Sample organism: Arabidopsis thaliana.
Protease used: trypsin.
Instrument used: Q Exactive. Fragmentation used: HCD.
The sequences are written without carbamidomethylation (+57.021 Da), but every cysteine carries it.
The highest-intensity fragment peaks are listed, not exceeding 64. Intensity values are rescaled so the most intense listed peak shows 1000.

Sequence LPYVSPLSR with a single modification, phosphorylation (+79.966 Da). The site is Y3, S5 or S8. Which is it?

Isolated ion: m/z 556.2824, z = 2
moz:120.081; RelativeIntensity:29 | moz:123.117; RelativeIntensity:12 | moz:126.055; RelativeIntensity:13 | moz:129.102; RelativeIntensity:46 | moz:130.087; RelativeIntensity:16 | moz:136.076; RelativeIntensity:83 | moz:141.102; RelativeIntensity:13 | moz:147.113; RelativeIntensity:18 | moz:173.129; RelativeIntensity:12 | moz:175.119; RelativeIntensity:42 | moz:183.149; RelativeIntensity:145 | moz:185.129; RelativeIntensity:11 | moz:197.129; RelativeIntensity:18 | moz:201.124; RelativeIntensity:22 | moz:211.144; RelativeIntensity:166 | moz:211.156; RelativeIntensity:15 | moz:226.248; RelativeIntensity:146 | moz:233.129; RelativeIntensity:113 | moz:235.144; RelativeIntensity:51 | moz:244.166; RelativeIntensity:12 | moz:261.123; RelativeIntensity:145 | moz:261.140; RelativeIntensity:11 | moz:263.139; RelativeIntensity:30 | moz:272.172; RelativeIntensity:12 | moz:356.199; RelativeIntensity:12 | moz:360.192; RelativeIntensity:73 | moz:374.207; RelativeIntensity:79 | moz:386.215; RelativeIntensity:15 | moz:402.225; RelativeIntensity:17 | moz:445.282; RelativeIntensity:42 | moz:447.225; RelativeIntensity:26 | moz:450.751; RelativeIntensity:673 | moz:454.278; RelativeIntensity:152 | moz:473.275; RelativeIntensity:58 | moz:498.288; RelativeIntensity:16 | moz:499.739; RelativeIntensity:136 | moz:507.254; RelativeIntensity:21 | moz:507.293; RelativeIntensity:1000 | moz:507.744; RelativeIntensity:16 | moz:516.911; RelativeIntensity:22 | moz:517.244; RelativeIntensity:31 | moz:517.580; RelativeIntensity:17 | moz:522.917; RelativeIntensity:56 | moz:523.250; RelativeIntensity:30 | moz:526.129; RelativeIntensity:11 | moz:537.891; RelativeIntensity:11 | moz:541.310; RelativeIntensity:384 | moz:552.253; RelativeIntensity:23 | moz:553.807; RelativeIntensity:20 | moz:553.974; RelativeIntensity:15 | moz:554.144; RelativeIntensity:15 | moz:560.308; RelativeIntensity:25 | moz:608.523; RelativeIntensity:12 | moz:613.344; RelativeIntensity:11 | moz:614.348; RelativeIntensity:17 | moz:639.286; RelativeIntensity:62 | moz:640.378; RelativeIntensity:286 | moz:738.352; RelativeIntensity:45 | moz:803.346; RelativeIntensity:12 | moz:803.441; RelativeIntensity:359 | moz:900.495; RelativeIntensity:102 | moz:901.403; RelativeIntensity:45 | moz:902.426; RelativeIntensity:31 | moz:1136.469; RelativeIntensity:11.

Supporting ion data: y4 at 552.253 and b5 at 560.308. Fit: S8, not S5. A modification at S8 accounts for b3 at 374.207, b4 at 473.275 and y5 at 639.286, whereas one at Y3 does not. So it is S8: LPYVSPLS(+79.97)R.

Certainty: 0.99
Fragment assignments: 136.076 [Y immonium], 175.119 [y1], 183.149 [a2], 211.144 [b2], 233.129 [int PY-CO], 235.144 [int YV-CO], 261.123 [int PY], 263.139 [int YV], 356.199 [b3-H2O], 360.192 [int PYV], 374.207 [b3], 402.225 [y7-H3PO4²⁺], 445.282 [a4], 447.225 [int PYVS], 450.751 [y8-H3PO4²⁺], 454.278 [y4-H3PO4], 473.275 [b4], 499.739 [y8²⁺], 507.293 [precursor-H3PO4²⁺], 541.310 [y5-H3PO4], 552.253 [y4], 560.308 [b5], 639.286 [y5], 640.378 [y6-H3PO4], 738.352 [y6], 803.441 [y7-H3PO4], 900.495 [y8-H3PO4]